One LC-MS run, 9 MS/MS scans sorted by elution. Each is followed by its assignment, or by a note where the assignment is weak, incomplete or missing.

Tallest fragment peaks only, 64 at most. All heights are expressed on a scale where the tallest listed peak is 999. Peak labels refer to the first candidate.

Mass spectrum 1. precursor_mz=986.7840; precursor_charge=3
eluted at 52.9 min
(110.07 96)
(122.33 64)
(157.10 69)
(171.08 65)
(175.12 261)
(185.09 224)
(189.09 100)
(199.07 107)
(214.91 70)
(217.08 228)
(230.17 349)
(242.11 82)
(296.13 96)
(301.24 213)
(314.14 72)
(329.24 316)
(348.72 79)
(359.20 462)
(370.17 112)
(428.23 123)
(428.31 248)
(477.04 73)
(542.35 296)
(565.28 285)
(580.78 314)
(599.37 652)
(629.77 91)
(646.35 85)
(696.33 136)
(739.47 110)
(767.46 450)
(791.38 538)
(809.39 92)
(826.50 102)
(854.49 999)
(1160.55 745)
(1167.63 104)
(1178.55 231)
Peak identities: imm. H (110.07), internal-SP-CO (157.10), internal-ST-H2O (171.08), y1 (175.12), internal-SP (185.09), internal-ST (189.09), internal-SE-H2O (199.07), internal-SE (217.08), whole tag (230.17), internal-PGS (242.11), internal-PSE-H2O (296.13), a1 (301.24), internal-PSE (314.14), b1 (329.24), y3 (359.20), internal-PGSQ (370.17), y4-H3PO4 (428.23), b2 (428.31), b3 (542.35), y5-H3PO4 (565.28), y11-H3PO4 2+ (580.78), b4 (599.37), y11 2+ (629.77), a6 (739.47), b6 (767.46), y7-H3PO4 (791.38), a7 (826.50), b7 (854.49), y11-H3PO4 (1160.55), b10 (1167.63)
Putative peptide: (tmt)-VVNGPASPSESTSEEPGSQPEHS(ph)PSR
Estimated probability: 98%
Competing matches: none close
Formula: C116[13C]4H190N34[15N]O50P | Order taken from the database: P5-A6, P8-E10, S11-E15, P16-S23, P24-S25

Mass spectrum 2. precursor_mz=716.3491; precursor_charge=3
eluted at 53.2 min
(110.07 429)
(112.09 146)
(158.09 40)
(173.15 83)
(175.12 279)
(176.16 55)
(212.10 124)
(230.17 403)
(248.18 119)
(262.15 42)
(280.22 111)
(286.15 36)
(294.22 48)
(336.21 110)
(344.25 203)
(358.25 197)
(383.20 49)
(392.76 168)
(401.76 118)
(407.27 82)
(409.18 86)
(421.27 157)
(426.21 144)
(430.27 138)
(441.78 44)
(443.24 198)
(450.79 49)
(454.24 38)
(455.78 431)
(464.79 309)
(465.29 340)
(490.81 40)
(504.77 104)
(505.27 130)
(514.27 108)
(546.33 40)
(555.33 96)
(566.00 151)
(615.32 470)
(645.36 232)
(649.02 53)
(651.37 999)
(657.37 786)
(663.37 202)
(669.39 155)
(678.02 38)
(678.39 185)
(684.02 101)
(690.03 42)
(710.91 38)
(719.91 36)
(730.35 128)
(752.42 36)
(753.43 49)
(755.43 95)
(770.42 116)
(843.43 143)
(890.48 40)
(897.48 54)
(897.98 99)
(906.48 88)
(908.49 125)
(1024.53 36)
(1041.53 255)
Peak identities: imm. R-NH3 (112.09), y1-NH3 (158.09), y1 (175.12), whole tag (230.17), b1 2+ (294.22), b2 2+ (358.25), b3-H3PO4 2+ (392.76), b4-H3PO4 2+ (421.27), y4-NH3 (426.21), y4 (443.24), b5-H3PO4 2+ (504.77), b5-H3PO4 2+ iso1 (505.27), y5 (514.27), y6 (615.32), y7 (730.35), y8 (843.43), y10 (1041.53)
Putative peptide: (tmt)-K(tmt)QS(ph)GS(ph)PTLDTAPNGR
Estimated probability: 95%
Competing matches: none close
Formula: C78[13C]8H147N23[15N]2O34P2 | Order taken from the database: S3-S5, P6-T7, P12-G14

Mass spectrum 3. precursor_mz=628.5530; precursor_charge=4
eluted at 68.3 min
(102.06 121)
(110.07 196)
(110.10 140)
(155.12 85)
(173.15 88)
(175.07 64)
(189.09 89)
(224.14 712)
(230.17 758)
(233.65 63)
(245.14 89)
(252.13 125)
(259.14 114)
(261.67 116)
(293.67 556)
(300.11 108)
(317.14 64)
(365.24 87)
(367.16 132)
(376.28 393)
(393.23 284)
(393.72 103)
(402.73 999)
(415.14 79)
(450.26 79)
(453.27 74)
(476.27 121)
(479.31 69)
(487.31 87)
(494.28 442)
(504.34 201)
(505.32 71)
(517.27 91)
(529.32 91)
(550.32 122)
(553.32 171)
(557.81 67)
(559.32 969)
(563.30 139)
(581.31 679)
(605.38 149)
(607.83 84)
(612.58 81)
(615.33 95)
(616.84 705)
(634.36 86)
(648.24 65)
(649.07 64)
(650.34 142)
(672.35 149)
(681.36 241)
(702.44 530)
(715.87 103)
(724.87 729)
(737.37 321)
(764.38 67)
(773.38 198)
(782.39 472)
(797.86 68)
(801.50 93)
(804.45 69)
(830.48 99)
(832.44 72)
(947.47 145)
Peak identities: imm. E (102.06), internal-SS (175.07), internal-TS (189.09), whole tag (230.17), internal-C(cam)R (317.14), a1 (365.24), y1 (376.28), b1 (393.23), b2-H2O (476.27), y6 2+ (479.31), y2-NH3 (487.31), b2 (494.28), y2 (504.34), y7-H2O 2+ (550.32), a3 (553.32), y7 2+ (559.32), b3-H2O (563.30), b3 (581.31), y3 (605.38), y8-H2O 2+ (607.83), y8 2+ (616.84), b4-H2O (650.34), y9-H2O 2+ (672.35), y9 2+ (681.36), y4 (702.44), y10-H2O 2+ (715.87), y10 2+ (724.87), b5-H3PO4 (737.37), y11-H2O 2+ (773.38), y11 2+ (782.39), y5 (801.50)
Putative peptide: (tmt)-YTSSS(ph)LDSEDC(cam)RVPTQK(tmt)
Estimated probability: 45%
Competing matches: (tmt)-YTSS(ph)SLDSEDC(cam)RVPTQK(tmt) (prob. 40%); (tmt)-YTSSSLDS(ph)EDC(cam)RVPTQK(tmt) (prob. 10%)
Same sequence; the site is what is uncertain.

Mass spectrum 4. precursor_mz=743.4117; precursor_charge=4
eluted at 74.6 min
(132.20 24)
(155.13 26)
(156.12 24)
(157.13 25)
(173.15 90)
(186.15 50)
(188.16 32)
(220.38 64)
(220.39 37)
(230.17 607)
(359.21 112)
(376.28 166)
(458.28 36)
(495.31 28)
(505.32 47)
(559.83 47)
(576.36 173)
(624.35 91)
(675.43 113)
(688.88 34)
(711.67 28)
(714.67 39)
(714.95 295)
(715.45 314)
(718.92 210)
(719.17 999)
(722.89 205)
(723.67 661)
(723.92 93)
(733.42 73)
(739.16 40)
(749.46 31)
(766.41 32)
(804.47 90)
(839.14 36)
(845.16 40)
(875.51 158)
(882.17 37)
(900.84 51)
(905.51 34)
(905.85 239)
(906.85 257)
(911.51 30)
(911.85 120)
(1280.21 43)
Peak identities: whole tag (230.17), b1 (359.21), y1 (376.28), b2 (458.28), b5 2+ (495.31), y2 (505.32), b6 2+ (559.83), y3 (576.36), b7 2+ (624.35), y4 (675.43), y9 2+ (714.95), y9 2+ iso1 (715.45), parent-H3PO4 4+ (718.92), b9-H3PO4 2+ (722.89), parent-NH3 4+ (739.16), y10-H3PO4 2+ (749.46), y5 (804.47), y6 (875.51)
Putative peptide: (tmt)-EVSSK(tmt)EEQS(ph)PVK(tmt)AEVAEK(tmt)
Estimated probability: 99%
Competing matches: none close
Formula: C115[13C]16H221N26[15N]4O44P | Order taken from the database: S3-K5, Q8-S9, P10-K12

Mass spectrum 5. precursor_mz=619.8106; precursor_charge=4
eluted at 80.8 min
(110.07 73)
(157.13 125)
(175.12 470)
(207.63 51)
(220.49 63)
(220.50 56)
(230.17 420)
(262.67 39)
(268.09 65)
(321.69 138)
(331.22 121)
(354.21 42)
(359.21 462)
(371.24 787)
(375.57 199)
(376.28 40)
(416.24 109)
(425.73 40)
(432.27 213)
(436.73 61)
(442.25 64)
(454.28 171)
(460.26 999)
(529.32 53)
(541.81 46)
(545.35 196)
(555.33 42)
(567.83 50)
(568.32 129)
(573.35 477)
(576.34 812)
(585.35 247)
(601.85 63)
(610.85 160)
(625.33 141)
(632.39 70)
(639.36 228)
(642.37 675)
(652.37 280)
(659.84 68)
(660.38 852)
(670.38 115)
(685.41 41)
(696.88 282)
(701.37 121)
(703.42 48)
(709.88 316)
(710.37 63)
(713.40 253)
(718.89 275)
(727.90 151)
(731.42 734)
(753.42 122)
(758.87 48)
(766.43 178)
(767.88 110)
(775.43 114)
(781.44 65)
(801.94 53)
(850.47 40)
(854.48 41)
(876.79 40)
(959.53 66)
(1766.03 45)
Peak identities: y1 (175.12), whole tag (230.17), a1 (331.22), y3-NH3 (354.21), b1 (359.21), y3 (371.24), a2 (432.27), b2-H2O (442.25), y4-H3PO4 (454.28), b2 (460.26), a3 (545.35), b3-H2O (555.33), y5-H3PO4 (568.32), b3 (573.35), y8-H3PO4 2+ (576.34), y8 2+ (625.33), a4 (632.39), b4-H2O (642.37), y9-H3PO4 2+ (659.84), b4 (660.38), a5 (703.42), b5-H2O (713.40), b5 (731.42), y11-H3PO4 2+ (767.88), b7 (959.53)
Putative peptide: (tmt)-ETISAIDTS(ph)PK(tmt)ENT(ph)PVR
Estimated probability: 98%
Competing matches: none close
Formula: C94[13C]8H174N24[15N]2O40P2 | Order taken from the database: I6-D7, T8-S9, P10-T14, P15-V16

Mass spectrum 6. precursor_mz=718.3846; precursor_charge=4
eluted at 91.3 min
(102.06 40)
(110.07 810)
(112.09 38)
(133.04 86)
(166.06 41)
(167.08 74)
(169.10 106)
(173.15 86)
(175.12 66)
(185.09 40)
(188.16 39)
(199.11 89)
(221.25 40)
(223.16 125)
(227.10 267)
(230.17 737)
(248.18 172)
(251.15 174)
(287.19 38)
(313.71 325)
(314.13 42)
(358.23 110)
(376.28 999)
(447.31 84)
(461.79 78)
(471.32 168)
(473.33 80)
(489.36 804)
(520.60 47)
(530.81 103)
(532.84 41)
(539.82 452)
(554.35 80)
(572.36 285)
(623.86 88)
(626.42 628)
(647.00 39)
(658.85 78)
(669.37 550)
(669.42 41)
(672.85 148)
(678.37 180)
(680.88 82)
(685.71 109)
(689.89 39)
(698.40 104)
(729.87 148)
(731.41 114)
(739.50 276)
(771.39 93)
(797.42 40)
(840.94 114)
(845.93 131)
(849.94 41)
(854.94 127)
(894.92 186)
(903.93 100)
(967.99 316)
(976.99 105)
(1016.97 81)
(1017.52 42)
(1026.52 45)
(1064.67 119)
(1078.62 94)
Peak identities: imm. E (102.06), imm. H (110.07), imm. R-NH3 (112.09), imm. C(cam) (133.04), internal-SP-H2O (167.08), internal-PA (169.10), internal-SP (185.09), internal-TP (199.11), internal-IH-CO (223.16), internal-PE (227.10), whole tag (230.17), internal-IH (251.15), b1 (287.19), y3 2+ (313.71), internal-SPE (314.13), b2 (358.23), y1 (376.28), b7 2+ (461.79), b3 (471.32), y2 (489.36), y7 2+ (532.84), b9-H3PO4 2+ (539.82), b4-H2O (554.35), b4 (572.36), b11-H3PO4 2+ (623.86), y3 (626.42), b11 2+ (672.85), b12-H3PO4 2+ (680.88), b12 2+ (729.87), b13-H3PO4 2+ (731.41), y4 (739.50), b13-H2O 2+ (771.39), b15-H3PO4 2+ (854.94), b15-H2O 2+ (894.92), b15 2+ (903.93), b17-H3PO4 2+ (967.99), b17 2+ (1016.97), b18-H3PO4 2+ (1017.52), y7 (1064.67), b9-H3PO4 (1078.62)
Putative peptide: (tmt)-GAITPPRSS(ph)PANTC(cam)SPEVIHLK(tmt)
Estimated probability: 85%
Competing matches: (tmt)-GAITPPRS(ph)SPANTC(cam)SPEVIHLK(tmt) (prob. 15%)
Same sequence; the site is what is uncertain.
Formula: C116[13C]8H207N32[15N]2O39PS | Order taken from the database: P5-R7, S8-A11, T13-S15, P16-E17

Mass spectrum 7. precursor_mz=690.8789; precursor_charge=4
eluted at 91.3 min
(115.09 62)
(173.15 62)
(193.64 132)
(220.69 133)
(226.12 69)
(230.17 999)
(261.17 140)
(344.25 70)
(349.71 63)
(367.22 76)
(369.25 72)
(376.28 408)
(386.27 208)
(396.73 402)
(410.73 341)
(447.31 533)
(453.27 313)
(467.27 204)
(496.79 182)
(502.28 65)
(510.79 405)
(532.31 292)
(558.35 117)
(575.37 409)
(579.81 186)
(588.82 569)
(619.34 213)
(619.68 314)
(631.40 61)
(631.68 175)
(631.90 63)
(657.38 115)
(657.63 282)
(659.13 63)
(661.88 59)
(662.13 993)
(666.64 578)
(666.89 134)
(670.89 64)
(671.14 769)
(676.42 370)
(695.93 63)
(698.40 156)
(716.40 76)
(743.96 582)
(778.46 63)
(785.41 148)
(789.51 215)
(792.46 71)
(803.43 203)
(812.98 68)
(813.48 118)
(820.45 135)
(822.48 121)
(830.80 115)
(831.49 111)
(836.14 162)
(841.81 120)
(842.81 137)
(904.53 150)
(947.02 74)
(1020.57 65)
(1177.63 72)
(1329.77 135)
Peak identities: b1 2+ (193.64), internal-PQ (226.12), whole tag (230.17), b4 2+ (367.22), y1 (376.28), b1 (386.27), b5 2+ (410.73), y2 (447.31), b6 2+ (467.27), b7 2+ (510.79), b2-NH3 (532.31), y3-NH3 (558.35), y3 (575.37), b9-H3PO4 2+ (588.82), y7 2+ (631.40), y7 2+ iso1 (631.90), y4 (676.42), b4-NH3 (716.40), y9 2+ (743.96), y10-H3PO4 2+ (778.46), y5 (789.51), a5 (792.46), b5-NH3 (803.43), b5 (820.45), y6 (904.53), b7 (1020.57)
Putative peptide: (tmt)-RYPSSISSS(ph)PQK(tmt)DLTQAK(tmt)
Estimated probability: 95%
Competing matches: none close
Formula: C109[13C]12H202N28[15N]3O39P | Order taken from the database: Y2-S4, S8-S9, P10-Q11

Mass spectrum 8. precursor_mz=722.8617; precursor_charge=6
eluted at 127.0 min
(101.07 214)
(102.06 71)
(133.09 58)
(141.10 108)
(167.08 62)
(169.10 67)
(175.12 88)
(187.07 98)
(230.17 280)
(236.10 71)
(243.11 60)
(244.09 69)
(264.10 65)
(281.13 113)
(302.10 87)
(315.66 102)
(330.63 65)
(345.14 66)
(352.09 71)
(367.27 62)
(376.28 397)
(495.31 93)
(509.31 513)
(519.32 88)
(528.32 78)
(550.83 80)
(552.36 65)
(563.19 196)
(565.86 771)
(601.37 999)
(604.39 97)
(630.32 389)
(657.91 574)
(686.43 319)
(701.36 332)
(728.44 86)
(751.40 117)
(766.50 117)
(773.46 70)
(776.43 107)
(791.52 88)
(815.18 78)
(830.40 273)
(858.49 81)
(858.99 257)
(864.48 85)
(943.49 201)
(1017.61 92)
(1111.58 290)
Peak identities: imm. Q (101.07), imm. E (102.06), internal-AP-CO (141.10), internal-AP (169.10), y1 (175.12), internal-DA (187.07), whole tag (230.17), internal-QD (244.09), internal-ADD (302.10), y5 2+ (315.66), internal-TQD (345.14), internal-PSS(ph) (352.09), b5 2+ (509.31), internal-PSS(ph)PN (563.19), b6 2+ (565.86), b7 2+ (601.37), y5 (630.32), b8 2+ (657.91), b9 2+ (686.43), y6 (701.36), b10-NH3 2+ (728.44), b3 (791.52), y7 (830.40), b12 2+ (858.49), y8 (943.49), b5 (1017.61), y10 (1111.58)
Putative peptide: (tmt)-K(tmt)GFPELALGTQDAGSEGAADDVAPSS(ph)PNPALEAPTQER
Estimated probability: 60%
Competing matches: (tmt)-K(tmt)GFPELALGTQDAGSEGAADDVAPS(ph)SPNPALEAPTQER (prob. 20%); (tmt)-K(tmt)GFPELALGTQDAGS(ph)EGAADDVAPSSPNPALEAPTQER (prob. 10%)
Same sequence; the site is what is uncertain.

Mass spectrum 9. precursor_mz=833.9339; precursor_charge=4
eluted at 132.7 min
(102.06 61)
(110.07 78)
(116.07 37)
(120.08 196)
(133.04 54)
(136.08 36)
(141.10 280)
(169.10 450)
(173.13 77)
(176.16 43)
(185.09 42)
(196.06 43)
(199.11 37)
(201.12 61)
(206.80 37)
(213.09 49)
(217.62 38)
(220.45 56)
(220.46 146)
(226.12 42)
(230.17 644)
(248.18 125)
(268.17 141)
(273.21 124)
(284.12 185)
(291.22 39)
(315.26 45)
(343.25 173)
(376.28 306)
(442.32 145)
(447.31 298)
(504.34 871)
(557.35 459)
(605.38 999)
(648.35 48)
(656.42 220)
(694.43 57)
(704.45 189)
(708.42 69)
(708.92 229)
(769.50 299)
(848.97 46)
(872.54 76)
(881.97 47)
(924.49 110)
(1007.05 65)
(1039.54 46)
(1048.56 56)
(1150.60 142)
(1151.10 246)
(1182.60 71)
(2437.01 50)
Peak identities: imm. E (102.06), imm. C(cam) (133.04), internal-PA-CO (141.10), internal-PA (169.10), internal-SL-CO (173.13), internal-DP-CO (185.09), internal-SL (201.12), internal-DP (213.09), whole tag (230.17), internal-PAV (268.17), internal-ADP (284.12), a1 (315.26), b1 (343.25), y1 (376.28), b2 (442.32), y2 (447.31), y3 (504.34), b3 (557.35), y4 (605.38), b4 (656.42), y5 (704.45), b8 2+ (708.42), b5 (769.50), y7 (872.54), b12-H3PO4 2+ (924.49)
Putative peptide: (tmt)-LVDVIC(cam)EK(tmt)M(ox)S(ph)ESLDTADPAVTGAK(tmt)
Estimated probability: 50%
Competing matches: (tmt)-LVDVIC(cam)EK(tmt)M(ox)SES(ph)LDTADPAVTGAK(tmt) (prob. 45%); (tmt)-LVDVIC(cam)EK(tmt)M(ox)SESLDT(ph)ADPAVTGAK(tmt) (prob. 5%)
Same sequence; the site is what is uncertain.

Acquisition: Origin (species): Mus musculus. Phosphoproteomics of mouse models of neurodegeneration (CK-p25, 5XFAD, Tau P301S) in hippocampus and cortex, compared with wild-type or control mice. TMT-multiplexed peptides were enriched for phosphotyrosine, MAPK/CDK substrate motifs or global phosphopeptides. Sample conditions: method: TMT labelled, phosphopeptide enrichment, LC-MS/MS. Proteolysis: trypsin. The fragments were produced by HCD.